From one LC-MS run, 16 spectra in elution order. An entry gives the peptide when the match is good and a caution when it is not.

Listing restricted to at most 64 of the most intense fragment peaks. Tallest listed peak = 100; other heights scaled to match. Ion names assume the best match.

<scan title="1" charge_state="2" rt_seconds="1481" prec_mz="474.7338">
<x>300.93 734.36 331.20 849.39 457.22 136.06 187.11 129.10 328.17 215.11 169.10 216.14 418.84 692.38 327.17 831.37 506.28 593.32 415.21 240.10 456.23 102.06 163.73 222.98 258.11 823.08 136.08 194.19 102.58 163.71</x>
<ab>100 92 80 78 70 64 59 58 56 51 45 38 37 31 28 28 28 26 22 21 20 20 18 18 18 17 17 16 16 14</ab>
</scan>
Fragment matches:
y3+ +PSK 331.20
y7+ 734.36
y8+ +D 849.39
b2+ +VD 215.11
y1-H2O+ 129.10
y2-H2O+ 216.14
y8-H2O+ 831.37
a2+ 187.11
Call: VDSANMPSK
Confidence in the match: 35%

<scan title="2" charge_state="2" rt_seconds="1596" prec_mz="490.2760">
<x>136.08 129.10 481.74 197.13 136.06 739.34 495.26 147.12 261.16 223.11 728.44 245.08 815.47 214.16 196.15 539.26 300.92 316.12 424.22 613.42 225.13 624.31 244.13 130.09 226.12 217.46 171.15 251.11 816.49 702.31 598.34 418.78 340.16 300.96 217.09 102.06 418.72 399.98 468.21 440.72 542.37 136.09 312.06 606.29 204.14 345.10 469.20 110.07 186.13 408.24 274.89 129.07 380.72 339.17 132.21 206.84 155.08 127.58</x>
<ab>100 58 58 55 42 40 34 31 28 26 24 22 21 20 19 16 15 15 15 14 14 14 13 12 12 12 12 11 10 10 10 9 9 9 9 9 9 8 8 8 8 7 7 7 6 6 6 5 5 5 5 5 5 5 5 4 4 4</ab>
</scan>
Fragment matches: no ion series assigned
Call: unknown

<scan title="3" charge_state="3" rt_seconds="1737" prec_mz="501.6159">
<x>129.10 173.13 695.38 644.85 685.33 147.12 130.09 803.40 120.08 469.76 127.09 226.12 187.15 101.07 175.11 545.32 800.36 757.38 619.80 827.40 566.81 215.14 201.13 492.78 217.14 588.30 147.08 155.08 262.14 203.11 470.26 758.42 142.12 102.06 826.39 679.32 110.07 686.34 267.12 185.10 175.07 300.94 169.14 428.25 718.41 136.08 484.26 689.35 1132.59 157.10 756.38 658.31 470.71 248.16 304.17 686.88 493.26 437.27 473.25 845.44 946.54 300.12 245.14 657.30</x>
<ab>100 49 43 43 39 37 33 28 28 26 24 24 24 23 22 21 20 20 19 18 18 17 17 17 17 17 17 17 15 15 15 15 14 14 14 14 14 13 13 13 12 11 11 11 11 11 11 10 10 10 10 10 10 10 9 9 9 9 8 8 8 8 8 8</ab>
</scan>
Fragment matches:
y1+ +K 147.12
y8+ 946.54
y10+ +GE 1132.59
y10++ 566.81
y12++ +GV 644.85
y13++ +T 695.38
b2+ +IT 215.14
y1-H2O+ 129.10
y1-NH3+ 130.09
a2+ 187.15
immonium E 102.06
Call: ITGVGEADKDELKK
Confidence in the match: 90%
Calculated mass: 1501.7988 Da
Precursor error: +18.0 ppm

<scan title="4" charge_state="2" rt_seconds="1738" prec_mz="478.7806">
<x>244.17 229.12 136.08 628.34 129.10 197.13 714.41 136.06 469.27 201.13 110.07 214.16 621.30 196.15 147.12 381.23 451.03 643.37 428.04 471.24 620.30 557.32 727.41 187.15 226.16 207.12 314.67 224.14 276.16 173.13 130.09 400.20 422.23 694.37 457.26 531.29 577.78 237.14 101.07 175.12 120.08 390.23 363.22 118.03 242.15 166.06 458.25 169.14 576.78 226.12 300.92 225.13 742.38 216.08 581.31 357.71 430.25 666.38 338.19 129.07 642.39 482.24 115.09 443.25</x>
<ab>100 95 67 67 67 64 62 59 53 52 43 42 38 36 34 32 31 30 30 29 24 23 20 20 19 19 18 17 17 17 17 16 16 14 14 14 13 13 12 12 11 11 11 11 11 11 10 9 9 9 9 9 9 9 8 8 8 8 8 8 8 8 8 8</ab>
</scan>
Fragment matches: no ion series assigned
Call: unknown

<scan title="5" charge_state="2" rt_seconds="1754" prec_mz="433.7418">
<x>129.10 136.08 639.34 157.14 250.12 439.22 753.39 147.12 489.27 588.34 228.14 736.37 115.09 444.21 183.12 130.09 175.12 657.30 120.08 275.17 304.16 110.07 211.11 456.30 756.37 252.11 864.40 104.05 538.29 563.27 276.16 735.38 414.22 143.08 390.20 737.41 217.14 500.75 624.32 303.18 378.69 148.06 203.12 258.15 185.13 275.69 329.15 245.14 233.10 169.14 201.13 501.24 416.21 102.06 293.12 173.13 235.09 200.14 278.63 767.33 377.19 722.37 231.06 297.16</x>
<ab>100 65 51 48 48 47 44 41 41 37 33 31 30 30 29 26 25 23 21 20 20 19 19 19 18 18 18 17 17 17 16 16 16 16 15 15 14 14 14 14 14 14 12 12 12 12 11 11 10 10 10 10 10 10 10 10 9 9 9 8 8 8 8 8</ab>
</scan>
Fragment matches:
y1+ +K 147.12
y2+ +E 276.16
y3+ +Y 439.22
y4+ +V 538.29
y5+ +T 639.34
y6+ +N 753.39
b2+ +LN 228.14
y1-H2O+ 129.10
y1-NH3+ 130.09
y2-H2O+ 258.15
y6-H2O+ 735.38
y6-NH3+ 736.37
b2-NH3+ 211.11
a2+ 200.14
immonium E 102.06
immonium Y 136.08
Call: LNTVYEK
Confidence in the match: 98%
Calculated mass: 865.4545 Da
Precursor error: +16.7 ppm

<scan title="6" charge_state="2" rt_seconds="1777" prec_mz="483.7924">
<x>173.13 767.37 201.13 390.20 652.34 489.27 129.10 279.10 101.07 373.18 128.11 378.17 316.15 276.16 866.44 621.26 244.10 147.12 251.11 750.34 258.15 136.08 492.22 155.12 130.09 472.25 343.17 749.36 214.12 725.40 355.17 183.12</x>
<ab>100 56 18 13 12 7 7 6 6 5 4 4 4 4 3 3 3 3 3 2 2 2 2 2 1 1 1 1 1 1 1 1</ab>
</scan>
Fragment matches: no ion series assigned
Call: no peptide assigned

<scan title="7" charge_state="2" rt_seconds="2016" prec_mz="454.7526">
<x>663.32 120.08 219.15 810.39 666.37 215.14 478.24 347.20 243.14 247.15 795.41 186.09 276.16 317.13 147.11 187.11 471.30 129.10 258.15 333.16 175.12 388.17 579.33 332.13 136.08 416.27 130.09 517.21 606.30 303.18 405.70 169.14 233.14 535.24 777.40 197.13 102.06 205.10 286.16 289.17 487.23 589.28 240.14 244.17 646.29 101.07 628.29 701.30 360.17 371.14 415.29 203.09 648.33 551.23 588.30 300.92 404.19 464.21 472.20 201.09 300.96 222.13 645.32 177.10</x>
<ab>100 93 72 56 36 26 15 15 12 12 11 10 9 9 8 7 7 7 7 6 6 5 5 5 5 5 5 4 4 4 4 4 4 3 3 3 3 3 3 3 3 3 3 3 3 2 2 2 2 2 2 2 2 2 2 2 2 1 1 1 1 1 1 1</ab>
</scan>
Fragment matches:
y1+ +R 175.12
y2+ +Q 303.18
y3+ +I 416.27
y4+ +Y 579.33
y5+ +S 666.37
y6+ +E 795.41
b2+ +LE 243.14
y2-NH3+ 286.16
y6-H2O+ 777.40
a2+ 215.14
immonium Q 101.07
immonium E 102.06
immonium Y 136.08
Call: LESYIQR
Confidence in the match: 95%
Calculated mass: 907.4763 Da
Precursor error: +15.7 ppm

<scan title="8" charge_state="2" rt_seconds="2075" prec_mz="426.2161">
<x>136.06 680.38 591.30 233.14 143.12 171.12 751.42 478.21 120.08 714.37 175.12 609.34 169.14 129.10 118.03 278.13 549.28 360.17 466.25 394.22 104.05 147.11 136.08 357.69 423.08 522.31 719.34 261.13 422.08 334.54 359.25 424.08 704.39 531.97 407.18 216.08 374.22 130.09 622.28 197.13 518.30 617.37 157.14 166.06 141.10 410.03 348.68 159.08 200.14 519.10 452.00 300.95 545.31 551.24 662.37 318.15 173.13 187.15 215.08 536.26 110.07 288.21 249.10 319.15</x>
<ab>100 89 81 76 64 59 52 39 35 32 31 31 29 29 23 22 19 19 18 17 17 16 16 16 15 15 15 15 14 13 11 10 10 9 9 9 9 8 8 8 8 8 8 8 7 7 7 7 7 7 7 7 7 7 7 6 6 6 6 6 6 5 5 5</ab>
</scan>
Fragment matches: no ion series assigned
Call: no confident match

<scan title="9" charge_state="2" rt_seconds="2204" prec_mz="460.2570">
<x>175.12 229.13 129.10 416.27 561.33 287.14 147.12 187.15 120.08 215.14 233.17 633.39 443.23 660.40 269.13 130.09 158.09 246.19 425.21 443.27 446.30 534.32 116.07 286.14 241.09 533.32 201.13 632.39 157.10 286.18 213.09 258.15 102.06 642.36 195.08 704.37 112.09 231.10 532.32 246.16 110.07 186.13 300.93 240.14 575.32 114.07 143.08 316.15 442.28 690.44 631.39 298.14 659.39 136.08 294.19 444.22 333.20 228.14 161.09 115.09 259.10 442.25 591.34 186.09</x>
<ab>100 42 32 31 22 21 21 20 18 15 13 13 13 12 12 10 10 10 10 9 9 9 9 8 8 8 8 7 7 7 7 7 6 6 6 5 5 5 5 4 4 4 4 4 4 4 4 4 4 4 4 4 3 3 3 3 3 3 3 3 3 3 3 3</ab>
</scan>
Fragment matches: no ion series assigned
Call: unknown

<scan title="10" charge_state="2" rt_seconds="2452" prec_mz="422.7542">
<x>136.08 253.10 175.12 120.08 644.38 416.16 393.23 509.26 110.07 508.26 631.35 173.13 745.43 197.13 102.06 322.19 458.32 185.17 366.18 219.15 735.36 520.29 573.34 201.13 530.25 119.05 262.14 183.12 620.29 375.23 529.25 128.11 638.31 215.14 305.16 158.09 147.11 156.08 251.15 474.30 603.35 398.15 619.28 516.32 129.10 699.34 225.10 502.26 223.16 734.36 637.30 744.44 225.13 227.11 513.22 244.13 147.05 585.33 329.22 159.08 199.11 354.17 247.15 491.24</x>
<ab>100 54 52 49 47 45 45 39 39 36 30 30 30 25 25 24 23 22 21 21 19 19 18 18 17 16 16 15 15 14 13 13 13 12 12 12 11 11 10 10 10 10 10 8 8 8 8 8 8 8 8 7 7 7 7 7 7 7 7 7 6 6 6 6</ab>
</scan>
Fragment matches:
y1+ +R 175.12
y4+ +GLL 458.32
y5+ +D 573.34
y6+ +A 644.38
y7+ +T 745.43
b2+ +VT 201.13
y1-NH3+ 158.09
b2-H2O+ 183.12
a2+ 173.13
Call: VTADGLLR
Confidence in the match: 90%
Calculated mass: 843.4814 Da
Precursor error: +14.7 ppm
Probably mixed in: YDHLPEDAFR [z=3] - y2+ 322.19, y3+ 393.23, b3+ 416.16, y4+ 508.26, b4+ 529.25, y5+ 637.30, y6+ 734.36

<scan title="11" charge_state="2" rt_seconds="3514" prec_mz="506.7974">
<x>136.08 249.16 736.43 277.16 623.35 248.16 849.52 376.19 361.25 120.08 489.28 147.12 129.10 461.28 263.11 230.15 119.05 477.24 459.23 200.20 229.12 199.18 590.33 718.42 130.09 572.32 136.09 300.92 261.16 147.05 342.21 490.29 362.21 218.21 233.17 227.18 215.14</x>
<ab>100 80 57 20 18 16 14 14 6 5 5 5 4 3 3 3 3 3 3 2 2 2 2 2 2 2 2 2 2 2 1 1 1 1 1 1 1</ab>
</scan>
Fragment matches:
y1+ +K 147.12
y2+ +T 248.16
y3+ +L 361.25
y5+ +DF 623.35
y6+ +I 736.43
y7+ +L 849.52
b2+ +YL 277.16
y1-H2O+ 129.10
y1-NH3+ 130.09
y2-H2O+ 230.15
y6-H2O+ 718.42
a2+ 249.16
LI-CO internal 199.18
LT internal 215.14
LI internal 227.18
ID internal 229.12
FL-CO internal 233.17
FL internal 261.16
DF internal 263.11
LID internal 342.21
FLT internal 362.21
IDF internal 376.19
DFLT internal 477.24
LIDF internal 489.28
immonium F 120.08
immonium Y 136.08
Call: YLIDFLTK
Confidence in the match: 95%
Calculated mass: 1011.5641 Da
Precursor error: +15.9 ppm

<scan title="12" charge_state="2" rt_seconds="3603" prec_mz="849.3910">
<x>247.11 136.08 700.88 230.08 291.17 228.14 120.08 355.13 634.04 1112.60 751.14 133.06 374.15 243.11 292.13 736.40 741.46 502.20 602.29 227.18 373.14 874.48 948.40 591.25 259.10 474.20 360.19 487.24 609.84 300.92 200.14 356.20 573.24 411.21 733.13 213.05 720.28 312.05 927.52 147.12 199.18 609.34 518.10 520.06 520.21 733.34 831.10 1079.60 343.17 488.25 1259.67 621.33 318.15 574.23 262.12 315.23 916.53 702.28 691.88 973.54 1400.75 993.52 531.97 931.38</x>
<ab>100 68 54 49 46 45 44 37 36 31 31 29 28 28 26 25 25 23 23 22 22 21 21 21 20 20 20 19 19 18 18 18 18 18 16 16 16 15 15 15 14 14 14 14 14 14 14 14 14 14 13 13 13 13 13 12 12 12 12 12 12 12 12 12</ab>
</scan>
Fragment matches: no ion series assigned
Call: no confident match

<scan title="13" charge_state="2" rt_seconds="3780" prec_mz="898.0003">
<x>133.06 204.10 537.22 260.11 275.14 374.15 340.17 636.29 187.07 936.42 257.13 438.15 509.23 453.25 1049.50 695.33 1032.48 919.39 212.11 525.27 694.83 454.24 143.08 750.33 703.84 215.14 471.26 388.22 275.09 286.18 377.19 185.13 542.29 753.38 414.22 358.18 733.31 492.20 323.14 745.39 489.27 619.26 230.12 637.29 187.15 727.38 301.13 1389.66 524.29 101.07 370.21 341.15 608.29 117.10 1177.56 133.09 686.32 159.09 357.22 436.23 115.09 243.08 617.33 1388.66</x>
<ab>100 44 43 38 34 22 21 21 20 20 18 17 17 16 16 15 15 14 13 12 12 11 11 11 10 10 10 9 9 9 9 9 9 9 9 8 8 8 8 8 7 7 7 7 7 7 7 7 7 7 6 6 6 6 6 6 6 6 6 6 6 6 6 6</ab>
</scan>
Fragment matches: no ion series assigned
Call: no reliable match

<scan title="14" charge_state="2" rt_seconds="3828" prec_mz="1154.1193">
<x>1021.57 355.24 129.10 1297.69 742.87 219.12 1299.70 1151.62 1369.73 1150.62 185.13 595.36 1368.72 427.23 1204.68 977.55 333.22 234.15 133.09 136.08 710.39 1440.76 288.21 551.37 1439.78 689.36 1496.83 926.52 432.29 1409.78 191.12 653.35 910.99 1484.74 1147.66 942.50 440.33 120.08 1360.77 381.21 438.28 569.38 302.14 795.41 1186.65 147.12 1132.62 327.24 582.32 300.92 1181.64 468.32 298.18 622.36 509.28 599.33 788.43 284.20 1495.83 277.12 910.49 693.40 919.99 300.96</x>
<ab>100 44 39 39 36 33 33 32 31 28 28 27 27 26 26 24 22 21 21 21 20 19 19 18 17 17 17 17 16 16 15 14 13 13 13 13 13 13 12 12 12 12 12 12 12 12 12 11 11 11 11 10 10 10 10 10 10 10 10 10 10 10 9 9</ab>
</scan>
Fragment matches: no ion series assigned
Call: no reliable match

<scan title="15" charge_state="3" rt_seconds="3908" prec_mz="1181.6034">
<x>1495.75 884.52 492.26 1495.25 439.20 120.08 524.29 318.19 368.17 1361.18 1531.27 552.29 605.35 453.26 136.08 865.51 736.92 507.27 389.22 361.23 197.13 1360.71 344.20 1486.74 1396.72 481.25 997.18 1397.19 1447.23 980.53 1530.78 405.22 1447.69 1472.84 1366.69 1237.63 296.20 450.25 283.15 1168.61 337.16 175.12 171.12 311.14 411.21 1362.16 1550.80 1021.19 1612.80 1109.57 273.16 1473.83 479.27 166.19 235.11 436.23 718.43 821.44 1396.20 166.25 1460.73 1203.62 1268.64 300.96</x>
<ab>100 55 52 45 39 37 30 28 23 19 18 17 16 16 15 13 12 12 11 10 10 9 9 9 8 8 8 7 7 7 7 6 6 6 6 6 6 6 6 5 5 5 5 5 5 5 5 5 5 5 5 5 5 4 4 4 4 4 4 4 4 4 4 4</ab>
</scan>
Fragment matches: no ion series assigned
Call: unknown

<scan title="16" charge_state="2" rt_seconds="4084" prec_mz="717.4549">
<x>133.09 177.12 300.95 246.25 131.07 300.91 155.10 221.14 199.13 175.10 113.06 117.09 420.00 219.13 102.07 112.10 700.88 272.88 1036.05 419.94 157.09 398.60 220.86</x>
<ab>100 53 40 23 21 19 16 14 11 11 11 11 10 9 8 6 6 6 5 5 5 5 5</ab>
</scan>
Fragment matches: no ion series assigned
Call: not identified

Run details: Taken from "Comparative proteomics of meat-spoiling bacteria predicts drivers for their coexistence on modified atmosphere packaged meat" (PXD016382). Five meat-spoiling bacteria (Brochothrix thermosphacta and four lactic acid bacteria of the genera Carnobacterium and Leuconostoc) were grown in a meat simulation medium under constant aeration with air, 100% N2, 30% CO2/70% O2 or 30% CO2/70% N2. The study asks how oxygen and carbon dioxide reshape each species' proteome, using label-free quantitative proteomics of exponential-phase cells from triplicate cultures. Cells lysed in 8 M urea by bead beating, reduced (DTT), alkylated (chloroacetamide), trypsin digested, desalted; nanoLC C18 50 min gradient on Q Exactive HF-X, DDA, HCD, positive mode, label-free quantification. Sample details: material: bacterial cells; medium: meat simulation medium; time: exponential growth phase. The sample was digested using trypsin. Tandem mass spectra were obtained on Q Exactive HF-X by means of HCD fragmentation.